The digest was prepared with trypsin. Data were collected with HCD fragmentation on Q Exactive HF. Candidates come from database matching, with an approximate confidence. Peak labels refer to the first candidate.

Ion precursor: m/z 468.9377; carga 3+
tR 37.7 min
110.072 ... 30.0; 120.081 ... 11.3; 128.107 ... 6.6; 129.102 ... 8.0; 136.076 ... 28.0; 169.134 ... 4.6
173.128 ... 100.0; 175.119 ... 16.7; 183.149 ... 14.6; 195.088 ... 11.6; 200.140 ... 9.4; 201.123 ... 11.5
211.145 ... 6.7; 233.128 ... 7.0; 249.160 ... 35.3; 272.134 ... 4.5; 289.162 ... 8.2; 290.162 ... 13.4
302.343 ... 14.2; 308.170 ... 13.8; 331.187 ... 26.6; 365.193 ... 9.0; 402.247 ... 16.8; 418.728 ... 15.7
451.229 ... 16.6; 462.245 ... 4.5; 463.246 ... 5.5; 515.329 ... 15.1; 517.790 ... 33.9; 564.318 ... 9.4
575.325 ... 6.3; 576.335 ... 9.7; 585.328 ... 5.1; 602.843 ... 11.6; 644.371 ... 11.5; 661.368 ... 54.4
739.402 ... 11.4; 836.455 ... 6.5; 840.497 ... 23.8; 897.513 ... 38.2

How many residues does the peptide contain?
The peptide is 13 residues long.

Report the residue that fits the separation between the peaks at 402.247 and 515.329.
With a residue mass of 113.084, leucine or isoleucine (L/I) matches the gap of 113.082.

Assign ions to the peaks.
y1 (175.119), y2 (289.162), y3 (402.247), y4 (515.329), y5 (644.371), y7 (840.497), y8 (897.513), y9++ (517.790), y11++ (602.843), b2 (201.123), y2-NH3 (272.134), a2 (173.128), int(HG) (195.088), int(GIH) (308.170), int(GIHG) (365.193), immonium H (110.072)

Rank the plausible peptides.
1. SIGIHGPVELLNR (confidence 99%)

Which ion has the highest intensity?
That peak, m/z 173.128, is a2: the first 2 residues (SI), charge 1+, minus CO.

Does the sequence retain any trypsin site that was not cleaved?
No site was missed.

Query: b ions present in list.
b2.